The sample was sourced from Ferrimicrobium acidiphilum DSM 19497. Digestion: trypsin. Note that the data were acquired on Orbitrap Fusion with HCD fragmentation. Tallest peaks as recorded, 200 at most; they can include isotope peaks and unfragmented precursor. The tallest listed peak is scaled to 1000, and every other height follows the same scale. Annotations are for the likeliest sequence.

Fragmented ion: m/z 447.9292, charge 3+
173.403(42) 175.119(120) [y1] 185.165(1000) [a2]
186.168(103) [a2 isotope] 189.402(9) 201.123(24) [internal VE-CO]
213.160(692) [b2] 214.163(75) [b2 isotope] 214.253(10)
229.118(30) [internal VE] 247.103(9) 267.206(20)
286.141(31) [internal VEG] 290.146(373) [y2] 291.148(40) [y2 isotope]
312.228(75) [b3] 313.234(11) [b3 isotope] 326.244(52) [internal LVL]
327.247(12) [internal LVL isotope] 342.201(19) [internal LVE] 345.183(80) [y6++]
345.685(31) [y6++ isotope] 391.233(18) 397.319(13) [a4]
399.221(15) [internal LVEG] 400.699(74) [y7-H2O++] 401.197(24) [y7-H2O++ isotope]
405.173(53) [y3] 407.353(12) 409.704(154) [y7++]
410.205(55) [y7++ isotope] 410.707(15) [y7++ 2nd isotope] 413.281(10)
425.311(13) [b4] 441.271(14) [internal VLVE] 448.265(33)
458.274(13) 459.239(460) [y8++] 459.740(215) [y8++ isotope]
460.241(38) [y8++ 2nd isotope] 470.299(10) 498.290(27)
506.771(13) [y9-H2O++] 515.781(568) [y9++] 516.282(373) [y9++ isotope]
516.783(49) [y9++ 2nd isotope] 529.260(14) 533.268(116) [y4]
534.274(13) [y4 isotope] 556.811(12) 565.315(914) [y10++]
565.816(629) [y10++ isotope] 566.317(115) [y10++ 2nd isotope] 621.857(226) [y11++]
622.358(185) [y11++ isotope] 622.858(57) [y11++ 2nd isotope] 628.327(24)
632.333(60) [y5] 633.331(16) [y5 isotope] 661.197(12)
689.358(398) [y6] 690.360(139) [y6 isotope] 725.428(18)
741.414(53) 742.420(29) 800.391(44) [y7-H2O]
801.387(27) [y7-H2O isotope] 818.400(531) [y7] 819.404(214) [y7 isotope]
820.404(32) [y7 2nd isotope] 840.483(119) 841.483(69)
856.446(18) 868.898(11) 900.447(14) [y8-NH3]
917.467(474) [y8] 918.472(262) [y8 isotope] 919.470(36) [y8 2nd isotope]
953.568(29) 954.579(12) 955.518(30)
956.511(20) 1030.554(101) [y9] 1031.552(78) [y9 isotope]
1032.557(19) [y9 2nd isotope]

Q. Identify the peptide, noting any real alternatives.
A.
  VLVLVEGVKDDR (prob. 99%)

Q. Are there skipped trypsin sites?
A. 1, C-terminal to K9.

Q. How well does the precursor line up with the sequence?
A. Calculated m/z 447.9294 implies an error of -0.4 ppm.

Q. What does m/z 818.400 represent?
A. m/z 818.400 represents y7, namely the last 7 residues (EGVKDDR), charge 1+.

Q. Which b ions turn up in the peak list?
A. b2, b3 and b4.